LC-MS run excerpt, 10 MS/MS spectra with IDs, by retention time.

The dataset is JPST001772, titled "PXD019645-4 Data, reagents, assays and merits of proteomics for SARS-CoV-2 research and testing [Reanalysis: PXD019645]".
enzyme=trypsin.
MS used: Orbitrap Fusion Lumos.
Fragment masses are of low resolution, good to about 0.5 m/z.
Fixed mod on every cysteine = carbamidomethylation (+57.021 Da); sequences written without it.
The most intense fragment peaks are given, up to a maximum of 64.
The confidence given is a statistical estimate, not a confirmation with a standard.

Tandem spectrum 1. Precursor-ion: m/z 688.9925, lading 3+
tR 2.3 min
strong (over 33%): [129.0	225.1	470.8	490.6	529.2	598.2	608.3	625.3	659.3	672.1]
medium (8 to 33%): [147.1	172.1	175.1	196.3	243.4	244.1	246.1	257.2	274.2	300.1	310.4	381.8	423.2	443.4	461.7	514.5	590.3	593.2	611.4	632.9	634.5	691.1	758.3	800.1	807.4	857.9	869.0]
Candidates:
- LEQGGLPEGPGSGAGDEANGPR (0.90)
Chemical formula: C84H133N27O34
Intensity explained: 26%
Residues the ladder does not order: L1-L6, P7-G9, P10-G13, A14-G15, D16-A18, G20-P21
Peak assignments:
175.1 y1
443.4 y4
758.3 y7
593.2 y13++
598.2 b6
590.3 b13++
869.0 b19++
225.1 b2-H2O
807.4 b8-NH3
243.4 b5++ or b2

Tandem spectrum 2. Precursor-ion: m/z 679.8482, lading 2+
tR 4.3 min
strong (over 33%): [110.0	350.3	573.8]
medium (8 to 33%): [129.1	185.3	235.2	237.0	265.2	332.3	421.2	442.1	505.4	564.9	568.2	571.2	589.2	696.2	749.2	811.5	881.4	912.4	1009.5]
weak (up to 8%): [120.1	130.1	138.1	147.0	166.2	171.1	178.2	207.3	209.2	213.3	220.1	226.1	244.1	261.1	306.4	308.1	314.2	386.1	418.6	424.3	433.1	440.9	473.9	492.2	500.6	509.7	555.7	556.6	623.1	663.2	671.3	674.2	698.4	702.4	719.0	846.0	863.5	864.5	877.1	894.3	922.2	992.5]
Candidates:
- LVHPTDKFCNK (0.99)
Chemical formula: C60H95N17O17S
Intensity explained: 66%
Residues the ladder does not order: L1-V2
Peak assignments:
147.0 y1
261.1 y2
421.2 y3
568.2 y4
696.2 y5
811.5 y6
912.4 y7
1009.5 y8
505.4 y8++
573.8 y9++
213.3 b2
350.3 b3
663.2 b6
129.1 y1-H2O
244.1 y2-NH3
992.5 y8-NH3
564.9 y9-H2O++
185.3 a2
332.3 b3-H2O or b6++
110.0 Imm-H
120.1 Imm-F

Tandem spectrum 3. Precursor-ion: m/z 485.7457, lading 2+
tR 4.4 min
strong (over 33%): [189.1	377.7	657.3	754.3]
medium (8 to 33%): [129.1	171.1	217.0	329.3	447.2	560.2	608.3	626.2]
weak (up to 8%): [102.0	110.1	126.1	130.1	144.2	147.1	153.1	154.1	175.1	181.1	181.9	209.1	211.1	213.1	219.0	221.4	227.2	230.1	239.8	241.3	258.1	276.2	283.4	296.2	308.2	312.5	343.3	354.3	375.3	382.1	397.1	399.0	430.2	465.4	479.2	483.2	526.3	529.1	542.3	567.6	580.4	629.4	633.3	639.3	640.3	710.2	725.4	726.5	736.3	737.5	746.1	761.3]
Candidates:
- SEPPLGNEK (0.99)
Chemical formula: C41H67N11O16
Intensity explained: 68%
Residues the ladder does not order: S1-E2, G6-N7
Peak assignments:
147.1 y1
276.2 y2
447.2 y4
560.2 y5
657.3 y6
329.3 y6++
754.3 y7
377.7 y7++
217.0 b2
129.1 y1-H2O
258.1 y2-H2O
430.2 y4-NH3
542.3 y5-H2O
639.3 y6-H2O
736.3 y7-H2O
296.2 b3-H2O
189.1 a2

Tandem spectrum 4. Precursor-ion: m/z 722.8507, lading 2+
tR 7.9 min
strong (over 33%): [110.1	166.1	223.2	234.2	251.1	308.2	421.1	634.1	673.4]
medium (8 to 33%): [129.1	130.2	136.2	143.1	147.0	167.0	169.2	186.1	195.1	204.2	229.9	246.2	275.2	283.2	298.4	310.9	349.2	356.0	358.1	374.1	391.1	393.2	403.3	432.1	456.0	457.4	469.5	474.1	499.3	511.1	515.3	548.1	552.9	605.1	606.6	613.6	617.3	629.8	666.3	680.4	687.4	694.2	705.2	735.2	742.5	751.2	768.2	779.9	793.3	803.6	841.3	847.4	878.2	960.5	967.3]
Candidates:
- LHGILCDDM[Oxidation]GLGK (0.99)
Chemical formula: C60H101N17O20S2
Intensity explained: 37%
Residues the ladder does not order: L1-H2, L5-C6, D7-M9, G10-L11
Peak assignments:
147.0 y1
204.2 y2
374.1 y4
751.2 y7
251.1 b2
308.2 b3
421.1 b4
694.2 b6
129.1 y1-H2O
186.1 y2-H2O
403.3 b4-H2O
223.2 a2
393.2 a4
666.3 y12++ or a6
110.1 Imm-H

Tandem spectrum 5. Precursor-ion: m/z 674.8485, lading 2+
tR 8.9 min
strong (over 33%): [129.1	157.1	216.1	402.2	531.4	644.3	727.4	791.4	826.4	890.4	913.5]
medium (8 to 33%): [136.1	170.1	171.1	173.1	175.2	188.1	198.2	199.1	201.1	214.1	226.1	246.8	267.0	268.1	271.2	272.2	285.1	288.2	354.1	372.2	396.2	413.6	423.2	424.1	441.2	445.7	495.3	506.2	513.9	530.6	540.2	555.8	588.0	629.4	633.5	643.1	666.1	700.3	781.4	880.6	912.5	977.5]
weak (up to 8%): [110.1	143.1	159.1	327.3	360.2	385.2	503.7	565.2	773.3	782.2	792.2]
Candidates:
- GVNTSVM[Oxidation]LENLR (0.99)
Chemical formula: C55H97N17O20S
Intensity explained: 45%
Residues the ladder does not order: G1-V2
Peak assignments:
175.2 y1
288.2 y2
402.2 y3
531.4 y4
644.3 y5
791.4 y6
396.2 y6++
890.4 y7
445.7 y7++
977.5 y8
157.1 b2
271.2 b3
372.2 b4
385.2 y3-NH3
773.3 y6-H2O
354.1 b4-H2O
441.2 b5-H2O
129.1 a2
540.2 b6-H2O or y9++
666.1 precursor-H2O++
792.2 y6 iso1

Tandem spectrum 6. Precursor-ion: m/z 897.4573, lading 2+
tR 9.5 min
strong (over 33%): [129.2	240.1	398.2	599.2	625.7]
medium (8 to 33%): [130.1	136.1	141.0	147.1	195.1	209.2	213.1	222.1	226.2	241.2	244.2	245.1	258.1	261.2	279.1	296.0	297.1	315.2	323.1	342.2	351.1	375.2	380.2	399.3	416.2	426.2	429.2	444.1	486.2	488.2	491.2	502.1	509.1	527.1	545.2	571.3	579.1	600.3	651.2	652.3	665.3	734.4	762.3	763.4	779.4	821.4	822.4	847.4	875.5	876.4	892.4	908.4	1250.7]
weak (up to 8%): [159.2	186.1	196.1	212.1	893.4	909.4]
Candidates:
- EKGTEPPFSGIYLNNK (0.99)
Chemical formula: C81H124N20O26
Intensity explained: 44%
Residues the ladder does not order: E1-K2, P6-F8, G10-I11
Peak assignments:
147.1 y1
261.2 y2
375.2 y3
488.2 y4
651.2 y5
821.4 y7
908.4 y8
625.7 y11++
258.1 b2
315.2 b3
416.2 b4
545.2 b5
129.2 y1-H2O
244.2 y2-NH3
240.1 b2-H2O
297.1 b3-H2O
398.2 b4-H2O
527.1 b5-H2O
136.1 Imm-Y

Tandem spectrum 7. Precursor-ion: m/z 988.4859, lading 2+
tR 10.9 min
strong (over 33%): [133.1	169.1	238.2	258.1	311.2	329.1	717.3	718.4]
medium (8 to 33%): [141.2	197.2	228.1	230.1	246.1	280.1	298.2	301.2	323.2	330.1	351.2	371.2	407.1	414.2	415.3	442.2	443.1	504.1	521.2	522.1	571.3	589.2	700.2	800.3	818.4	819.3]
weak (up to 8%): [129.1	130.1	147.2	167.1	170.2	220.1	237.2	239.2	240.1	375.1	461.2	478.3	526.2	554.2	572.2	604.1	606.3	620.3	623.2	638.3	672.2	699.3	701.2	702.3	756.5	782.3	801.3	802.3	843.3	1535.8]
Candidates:
- APCLPVTYQQTPVNMEK (0.99)
Chemical formula: C86H138N22O27S2
Intensity explained: 50%
Residues the ladder does not order: A1-P2, P5-V6, T7-Q10, P12-N14, M15-E16
Peak assignments:
147.2 y1
407.1 y3
717.3 y6
818.4 y7
169.1 b2
329.1 b3
442.2 b4
638.3 b6
129.1 y1-H2O
258.1 y2-H2O
504.1 y4-NH3
699.3 y6-H2O
700.2 y6-NH3
800.3 y7-H2O
311.2 b3-H2O
141.2 a2
301.2 a3
414.2 a4
521.2 y4 or b5-H2O
701.2 y6-NH3 iso1
819.3 y7 iso1

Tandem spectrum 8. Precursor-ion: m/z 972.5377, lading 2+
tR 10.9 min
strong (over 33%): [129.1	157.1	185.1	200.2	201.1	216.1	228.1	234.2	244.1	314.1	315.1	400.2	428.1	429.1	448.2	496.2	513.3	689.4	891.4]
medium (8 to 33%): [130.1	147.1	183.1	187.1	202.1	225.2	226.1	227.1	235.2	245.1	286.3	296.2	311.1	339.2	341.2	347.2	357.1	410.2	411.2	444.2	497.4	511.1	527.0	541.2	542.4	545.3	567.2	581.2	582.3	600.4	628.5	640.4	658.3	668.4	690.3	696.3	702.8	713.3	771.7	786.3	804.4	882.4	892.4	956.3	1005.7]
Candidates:
- IAENLGDVQISDKITISK (0.99)
Chemical formula: C84H146N22O30
Intensity explained: 46%
Residues the ladder does not order: I1-A2, G6-D7, V8-I10, K13-I14
Peak assignments:
147.1 y1
234.2 y2
347.2 y3
448.2 y4
689.4 y6
804.4 y7
891.4 y8
185.1 b2
314.1 b3
428.1 b4
541.2 b5
713.3 b7
129.1 y1-H2O
296.2 b3-H2O
410.2 b4-H2O
411.2 b4-NH3
581.2 b6-NH3
696.3 b7-NH3
157.1 a2
400.2 a4
429.1 b4 iso1
690.3 y6 iso1
892.4 y8 iso1

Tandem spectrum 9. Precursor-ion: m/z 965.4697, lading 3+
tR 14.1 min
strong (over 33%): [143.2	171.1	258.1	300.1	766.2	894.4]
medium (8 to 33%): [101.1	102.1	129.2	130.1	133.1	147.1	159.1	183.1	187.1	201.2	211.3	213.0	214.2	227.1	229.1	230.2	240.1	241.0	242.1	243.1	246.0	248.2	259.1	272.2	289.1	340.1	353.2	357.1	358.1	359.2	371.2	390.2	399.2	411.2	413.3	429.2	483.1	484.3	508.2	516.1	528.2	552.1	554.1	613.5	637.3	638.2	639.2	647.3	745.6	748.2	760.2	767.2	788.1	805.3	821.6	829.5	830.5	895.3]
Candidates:
- GLEVEQLSTTCQNLQWLKEEMETK (0.90)
Chemical formula: C123H200N32O44S2
Intensity explained: 47%
Residues the ladder does not order: G1-L2, Q6-L17, M21-E22
Peak assignments:
147.1 y1
248.2 y2
508.2 y4
637.3 y5
766.2 y6
894.4 y7
171.1 b2
300.1 b3
399.2 b4
528.2 b5
359.2 y3-H2O
748.2 y6-H2O
143.2 a2
272.2 a3
371.2 a4
159.1 Imm-W
767.2 y6 iso1
895.3 y7 iso1

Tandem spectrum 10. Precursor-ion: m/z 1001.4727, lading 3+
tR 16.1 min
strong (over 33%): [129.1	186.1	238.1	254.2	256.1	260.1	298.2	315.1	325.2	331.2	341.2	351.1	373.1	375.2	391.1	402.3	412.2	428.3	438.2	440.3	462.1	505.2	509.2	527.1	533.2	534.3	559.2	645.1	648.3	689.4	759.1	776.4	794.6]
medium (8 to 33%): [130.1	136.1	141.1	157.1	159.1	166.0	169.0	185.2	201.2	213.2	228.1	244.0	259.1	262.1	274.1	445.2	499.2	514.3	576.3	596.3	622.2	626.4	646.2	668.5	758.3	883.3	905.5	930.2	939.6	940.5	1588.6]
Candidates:
- ANEM[Oxidation]NISPASLASLYEEDFKQDMAALK (0.99)
Chemical formula: C129H204N32O46S2
Intensity explained: 36%
Residues the ladder does not order: A1-N2, S7-L11, A12-L14, Y15-Q21, L26-K27
Peak assignments:
260.1 y2
331.2 y3
166.0 y3++
402.3 y4
533.2 y5
648.3 y6
794.6 y13++
930.2 y16++
186.1 b2
315.1 b3
462.1 b4
576.3 b5
689.4 b6
129.1 y1-H2O
169.0 b2-NH3
445.2 b4-NH3
559.2 b5-NH3
758.3 b7-H2O or y7-H2O
776.4 y7 or b7
136.1 Imm-Y